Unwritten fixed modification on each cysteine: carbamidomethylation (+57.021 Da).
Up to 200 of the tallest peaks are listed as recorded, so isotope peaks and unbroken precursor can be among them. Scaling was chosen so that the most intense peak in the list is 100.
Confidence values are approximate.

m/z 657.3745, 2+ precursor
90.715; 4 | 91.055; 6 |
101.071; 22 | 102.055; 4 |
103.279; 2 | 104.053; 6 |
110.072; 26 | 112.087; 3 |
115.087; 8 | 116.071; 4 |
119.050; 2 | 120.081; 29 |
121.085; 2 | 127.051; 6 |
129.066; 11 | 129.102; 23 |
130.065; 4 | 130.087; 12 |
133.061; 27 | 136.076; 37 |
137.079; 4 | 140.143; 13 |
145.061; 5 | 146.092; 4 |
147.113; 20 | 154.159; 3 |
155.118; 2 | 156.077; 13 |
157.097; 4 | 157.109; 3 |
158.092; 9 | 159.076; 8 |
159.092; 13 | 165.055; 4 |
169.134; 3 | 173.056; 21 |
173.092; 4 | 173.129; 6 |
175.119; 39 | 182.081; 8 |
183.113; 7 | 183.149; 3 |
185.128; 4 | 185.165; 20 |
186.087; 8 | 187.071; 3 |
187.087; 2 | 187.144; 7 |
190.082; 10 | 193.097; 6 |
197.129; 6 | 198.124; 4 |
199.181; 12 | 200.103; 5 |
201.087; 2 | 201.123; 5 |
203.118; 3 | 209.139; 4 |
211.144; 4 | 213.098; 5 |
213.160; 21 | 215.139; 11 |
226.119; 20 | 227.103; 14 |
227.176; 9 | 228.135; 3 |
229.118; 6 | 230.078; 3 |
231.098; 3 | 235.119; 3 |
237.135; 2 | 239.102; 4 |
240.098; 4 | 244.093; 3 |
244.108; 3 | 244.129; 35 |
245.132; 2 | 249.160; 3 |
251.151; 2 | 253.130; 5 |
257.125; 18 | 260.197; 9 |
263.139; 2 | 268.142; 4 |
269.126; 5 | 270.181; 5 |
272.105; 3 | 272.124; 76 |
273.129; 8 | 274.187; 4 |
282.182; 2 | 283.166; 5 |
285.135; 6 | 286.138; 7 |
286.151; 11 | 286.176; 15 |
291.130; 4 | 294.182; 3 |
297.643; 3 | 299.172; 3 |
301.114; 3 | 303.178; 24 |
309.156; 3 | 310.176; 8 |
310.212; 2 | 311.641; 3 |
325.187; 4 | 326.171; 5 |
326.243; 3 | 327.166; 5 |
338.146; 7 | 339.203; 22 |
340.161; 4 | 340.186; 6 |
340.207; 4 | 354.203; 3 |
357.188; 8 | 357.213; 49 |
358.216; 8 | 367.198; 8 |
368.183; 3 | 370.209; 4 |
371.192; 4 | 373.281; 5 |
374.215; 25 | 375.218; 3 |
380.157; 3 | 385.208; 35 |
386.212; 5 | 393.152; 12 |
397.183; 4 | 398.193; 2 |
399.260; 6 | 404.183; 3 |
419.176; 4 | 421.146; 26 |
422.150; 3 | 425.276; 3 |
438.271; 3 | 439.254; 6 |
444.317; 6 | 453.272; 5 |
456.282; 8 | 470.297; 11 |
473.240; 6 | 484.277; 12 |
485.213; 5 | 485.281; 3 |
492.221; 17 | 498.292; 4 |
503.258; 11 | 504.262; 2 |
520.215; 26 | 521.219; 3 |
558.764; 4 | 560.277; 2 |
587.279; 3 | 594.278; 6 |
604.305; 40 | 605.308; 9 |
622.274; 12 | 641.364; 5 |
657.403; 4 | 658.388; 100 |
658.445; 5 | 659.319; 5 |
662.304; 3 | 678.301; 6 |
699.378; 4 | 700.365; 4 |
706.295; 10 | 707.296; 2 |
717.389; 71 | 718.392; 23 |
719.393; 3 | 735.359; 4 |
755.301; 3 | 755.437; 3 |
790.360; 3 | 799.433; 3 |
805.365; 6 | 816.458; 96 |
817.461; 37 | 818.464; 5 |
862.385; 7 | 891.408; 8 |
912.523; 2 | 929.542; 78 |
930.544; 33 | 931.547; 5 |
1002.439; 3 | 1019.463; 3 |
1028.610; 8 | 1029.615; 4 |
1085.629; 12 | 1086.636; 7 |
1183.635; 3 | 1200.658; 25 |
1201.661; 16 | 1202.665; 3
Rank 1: IN[+0.9840]GVIVLTEAQR [firm, 99%]
Modified residues: deamidation on N2 | Chemical formula: C57H100N16O19 | Calculated mass: 1312.7351 Da | Error: -0.5 ppm | Explained intensity: 43% | Bonds covered: 11 of 11 | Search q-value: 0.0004 | Observed mass: 1312.734 Da | Order not fixed by the main ion series: none
What each peak is:
mz,ion
175.119,y_1
303.178,y_2
374.215,y_3
503.258,y_4
604.305,y_5
717.389,y_6
816.458,y_7
929.542,y_8
1028.610,y_9
1085.629,y_10
1200.658,y_11
229.118,b_2
286.138,b_3
385.208,b_4
498.292,b_5
157.109,y_1-H2O
158.092,y_1-NH3
286.151,y_2-NH3
357.188,y_3-NH3
587.279,y_5-NH3
699.378,y_6-H2O
700.365,y_6-NH3
799.433,y_7-NH3
912.523,y_8-NH3
1183.635,y_11-NH3
367.198,b_4-H2O
368.183,b_4-NH3
201.123,a_2
357.213,a_4
470.297,a_5
270.181,int. GVI
272.124,int. N[+0.9840]GV
326.243,int. IVL
101.071,imm. Q
102.055,imm. E
112.087,imm. R-NH3
273.129,int. N[+0.9840]GV 13C
358.216,a_4 13C
375.218,y_3 13C
386.212,b_4 13C
504.262,y_4 13C
605.308,y_5 13C
718.392,y_6 13C
719.393,y_6 13C2
817.461,y_7 13C
818.464,y_7 13C2
930.544,y_8 13C
931.547,y_8 13C2
1029.615,y_9 13C
1086.636,y_10 13C
1201.661,y_11 13C
1202.665,y_11 13C2

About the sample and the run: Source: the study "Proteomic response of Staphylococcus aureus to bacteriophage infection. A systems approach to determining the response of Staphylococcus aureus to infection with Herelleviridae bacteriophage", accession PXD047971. Material from Staphylococcus aureus was analysed. The sample: strain: SA191REV (sequence type 239); material: cells; medium: LB. The protease here was trypsin. Note that the instrument was Q Exactive HF.